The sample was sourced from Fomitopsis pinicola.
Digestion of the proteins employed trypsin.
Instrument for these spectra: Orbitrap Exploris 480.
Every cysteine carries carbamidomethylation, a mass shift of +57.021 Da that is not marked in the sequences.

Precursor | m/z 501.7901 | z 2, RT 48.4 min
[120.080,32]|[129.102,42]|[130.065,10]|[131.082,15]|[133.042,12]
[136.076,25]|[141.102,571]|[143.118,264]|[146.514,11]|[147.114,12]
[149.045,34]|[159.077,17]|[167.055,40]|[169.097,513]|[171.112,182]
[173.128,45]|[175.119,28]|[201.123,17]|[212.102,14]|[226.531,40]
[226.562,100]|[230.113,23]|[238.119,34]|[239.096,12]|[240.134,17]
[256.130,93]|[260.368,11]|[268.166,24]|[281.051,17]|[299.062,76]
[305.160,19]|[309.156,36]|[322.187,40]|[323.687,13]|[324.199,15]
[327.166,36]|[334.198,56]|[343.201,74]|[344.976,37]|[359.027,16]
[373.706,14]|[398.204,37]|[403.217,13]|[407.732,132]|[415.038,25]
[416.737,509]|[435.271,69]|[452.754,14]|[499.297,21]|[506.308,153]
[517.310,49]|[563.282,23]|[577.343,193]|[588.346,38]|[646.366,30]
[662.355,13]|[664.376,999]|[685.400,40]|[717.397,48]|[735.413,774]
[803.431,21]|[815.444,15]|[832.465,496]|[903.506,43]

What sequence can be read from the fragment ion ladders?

Given a precursor m/z of 501.7901 and a charge of 2+, the neutral mass equals 1001.566 Da.

y series, read from the C-terminus, beginning at water plus a proton (19.018):
y2 322.187: +303.169 = tentatively F + R, order unknown
y3 435.271: +113.084 = L/I
y4 506.308: +71.037 = A
y5 577.343: +71.035 = A
y6 664.376: +87.033 = S
y7 735.413: +71.037 = A
y8 832.465: +97.052 = P
y9 903.506: +71.041 = A
Going from the last y ion to the whole peptide (MH+): 99.07 = V

Start at 1.007 (a proton) and follow the b series from the N-terminus:
b2 171.112: +170.105 = tentatively A + V, or G + L/I, order unknown
b3 268.166: +97.054 = P

Together the steps give VAPASAAL<303.169>, with each open stretch written as its mass. Leu and Ile weigh the same, so both are written L.

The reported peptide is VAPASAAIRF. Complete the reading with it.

303.169 Da is RF, whose residues add up to 303.170.
The whole peptide comes to 1001.566 Da, against 1001.566 measured.

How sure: very strong, 99%
Annotated peaks: 664.376: y6, 735.413: y7, 141.102: AP-CO internal, 169.097: AP internal, 416.737: y8^2+, 832.465: y8, 143.118: a2, 577.343: y5, 171.112: b2, 506.308: y4, 407.732: y8-H2O^2+, 256.130: PAS internal, 435.271: y3, 717.397: y7-H2O, 903.506: y9, 322.187: y2, 398.204: PASAA internal, 327.166: APAS internal, 238.119: PAS-H2O internal, 120.080: imm F, 646.366: y6-H2O, 268.166: b3, 230.113: ASA internal, 305.160: y2-NH3, 240.134: APA internal, 159.077: AS internal, 815.444: y8-NH3, 131.082: AS-CO internal, 212.102: ASA-H2O internal, 323.687: y6-H2O^2+